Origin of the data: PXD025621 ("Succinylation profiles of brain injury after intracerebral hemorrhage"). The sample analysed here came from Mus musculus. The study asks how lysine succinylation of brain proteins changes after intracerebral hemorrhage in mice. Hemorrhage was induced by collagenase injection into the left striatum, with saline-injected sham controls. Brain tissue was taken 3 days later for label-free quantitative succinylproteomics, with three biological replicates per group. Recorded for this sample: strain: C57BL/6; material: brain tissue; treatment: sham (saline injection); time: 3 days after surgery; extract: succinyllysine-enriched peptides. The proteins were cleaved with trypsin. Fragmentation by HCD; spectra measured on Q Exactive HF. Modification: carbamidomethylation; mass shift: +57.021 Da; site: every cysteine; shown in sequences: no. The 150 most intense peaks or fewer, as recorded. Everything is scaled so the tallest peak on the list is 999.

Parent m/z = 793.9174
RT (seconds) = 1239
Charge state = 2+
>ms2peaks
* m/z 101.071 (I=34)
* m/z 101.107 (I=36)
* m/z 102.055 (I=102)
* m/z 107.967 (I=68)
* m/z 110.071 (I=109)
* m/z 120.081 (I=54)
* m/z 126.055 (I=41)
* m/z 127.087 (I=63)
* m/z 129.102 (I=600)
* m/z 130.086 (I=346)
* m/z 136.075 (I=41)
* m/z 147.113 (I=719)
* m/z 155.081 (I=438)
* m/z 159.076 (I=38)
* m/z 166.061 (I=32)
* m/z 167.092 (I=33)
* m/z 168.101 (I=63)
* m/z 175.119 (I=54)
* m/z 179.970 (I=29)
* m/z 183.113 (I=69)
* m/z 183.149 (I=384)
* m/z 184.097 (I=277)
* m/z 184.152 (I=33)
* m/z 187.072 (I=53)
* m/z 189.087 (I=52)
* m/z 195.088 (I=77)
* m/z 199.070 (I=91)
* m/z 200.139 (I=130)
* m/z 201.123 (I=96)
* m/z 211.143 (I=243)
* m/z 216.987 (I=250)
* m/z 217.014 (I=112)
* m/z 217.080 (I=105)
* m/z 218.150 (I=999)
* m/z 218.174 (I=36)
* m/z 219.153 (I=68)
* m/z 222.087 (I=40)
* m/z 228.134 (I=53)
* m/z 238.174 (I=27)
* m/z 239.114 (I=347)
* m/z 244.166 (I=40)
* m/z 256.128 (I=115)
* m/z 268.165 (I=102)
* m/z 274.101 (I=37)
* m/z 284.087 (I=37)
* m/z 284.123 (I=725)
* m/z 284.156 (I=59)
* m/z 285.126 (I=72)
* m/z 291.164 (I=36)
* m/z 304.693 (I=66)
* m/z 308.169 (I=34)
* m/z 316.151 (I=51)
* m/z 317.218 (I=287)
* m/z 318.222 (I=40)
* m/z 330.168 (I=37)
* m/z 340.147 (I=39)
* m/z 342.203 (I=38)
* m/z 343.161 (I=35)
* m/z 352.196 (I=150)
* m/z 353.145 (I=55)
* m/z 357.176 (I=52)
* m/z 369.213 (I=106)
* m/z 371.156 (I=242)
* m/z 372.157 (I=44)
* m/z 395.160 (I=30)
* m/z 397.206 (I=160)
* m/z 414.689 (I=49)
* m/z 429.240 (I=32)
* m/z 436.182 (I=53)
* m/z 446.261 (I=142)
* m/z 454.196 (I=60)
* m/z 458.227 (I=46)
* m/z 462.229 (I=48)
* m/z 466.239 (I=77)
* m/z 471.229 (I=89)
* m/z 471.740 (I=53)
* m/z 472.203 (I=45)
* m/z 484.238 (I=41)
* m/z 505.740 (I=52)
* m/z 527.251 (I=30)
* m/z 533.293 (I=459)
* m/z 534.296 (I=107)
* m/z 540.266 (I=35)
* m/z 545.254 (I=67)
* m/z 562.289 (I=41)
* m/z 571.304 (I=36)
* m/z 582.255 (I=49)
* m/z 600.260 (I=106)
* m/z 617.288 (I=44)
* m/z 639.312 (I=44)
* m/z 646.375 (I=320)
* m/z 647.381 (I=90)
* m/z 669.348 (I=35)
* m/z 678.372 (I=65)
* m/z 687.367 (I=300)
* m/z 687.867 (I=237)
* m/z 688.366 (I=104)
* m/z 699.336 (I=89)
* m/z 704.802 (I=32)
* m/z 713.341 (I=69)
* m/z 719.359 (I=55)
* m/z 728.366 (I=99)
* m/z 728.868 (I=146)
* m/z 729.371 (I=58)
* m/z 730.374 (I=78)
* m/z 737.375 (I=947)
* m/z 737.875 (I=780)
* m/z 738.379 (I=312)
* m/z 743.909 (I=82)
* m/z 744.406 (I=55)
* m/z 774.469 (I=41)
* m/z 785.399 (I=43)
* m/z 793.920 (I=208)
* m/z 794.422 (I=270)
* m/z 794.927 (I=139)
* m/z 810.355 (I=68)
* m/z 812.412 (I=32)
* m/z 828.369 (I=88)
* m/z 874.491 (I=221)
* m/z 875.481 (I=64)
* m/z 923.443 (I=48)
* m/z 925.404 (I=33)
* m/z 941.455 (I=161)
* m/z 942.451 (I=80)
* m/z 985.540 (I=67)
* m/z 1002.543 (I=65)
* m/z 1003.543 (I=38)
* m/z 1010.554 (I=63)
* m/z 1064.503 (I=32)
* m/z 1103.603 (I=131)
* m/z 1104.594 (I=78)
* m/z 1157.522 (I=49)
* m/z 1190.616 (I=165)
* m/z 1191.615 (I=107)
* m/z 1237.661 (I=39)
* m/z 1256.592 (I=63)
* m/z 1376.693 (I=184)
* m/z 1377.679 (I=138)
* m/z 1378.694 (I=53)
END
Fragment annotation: 147.113 y1; 218.150 y2; 317.218 y3; 446.261 y4; 533.293 y5; 646.375 y6; 874.491 y7; 1002.543 y8; 1103.603 y9; 1190.616 y10; 1376.693 y12; 737.375 y13(2+); 211.143 b2; 268.165 b3; 397.206 b4; 484.238 b5; 713.341 b7; 941.455 b8; 471.229 b8(2+); 129.102 y1-H2O; 130.086 y1-NH3; 200.139 y2-H2O; 201.123 y2-NH3; 429.240 y4-NH3; 728.366 y13-H2O(2+); 728.868 y13-NH3(2+); 923.443 b8-H2O; 462.229 b8-H2O(2+); 562.289 b10-H2O(2+); 183.149 a2; 369.213 a4; 785.399 parent-NH3(2+); 793.920 parent(2+); 127.087 internal-PG-CO; 155.081 internal-PG; 159.076 internal-GE-CO; 187.072 internal-GE; 189.087 internal-ST; 199.070 internal-ES-H2O; 217.080 internal-ES; 274.101 internal-GES; 284.123 internal-PGE; 316.151 internal-SEV; 342.203 internal-K[+100.0160]L; 357.176 internal-QK[+100.0160]; 371.156 internal-PGES; 458.227 internal-TQK[+100.0160]; 472.203 internal-PGEST; 545.254 internal-STQK[+100.0160]; 571.304 internal-TQK[+100.0160]L; 600.260 internal-PGESTQ; 101.071 Imm-Q; 101.107 Imm-K; 102.055 Imm-E; 184.152 a2 M+1; 219.153 y2 M+1; 285.126 internal-PGE M+1; 318.222 y3 M+1; 372.157 internal-PGES M+1; 534.296 y5 M+1; 647.381 y6 M+1; 729.371 y13-NH3(2+) M+1; 737.875 y13(2+) M+1; 738.379 y13(2+) M+2; 794.422 parent(2+) M+1; 794.927 parent(2+) M+2; 942.451 b8 M+1; 1003.543 y8 M+1; 1191.615 y10 M+1
Peptide call: IPGESTQK[+100.0160]LSEVAK - 0.99
Calculated mass: 1585.8199 Da | Intensity explained: 71% | Bond coverage: 13 of 13 | Protein match: Omega-amidase NIT2 (Nit2, Q9JHW2) | Measured neutral mass: 1585.820 Da | Residues whose order the peaks leave open: none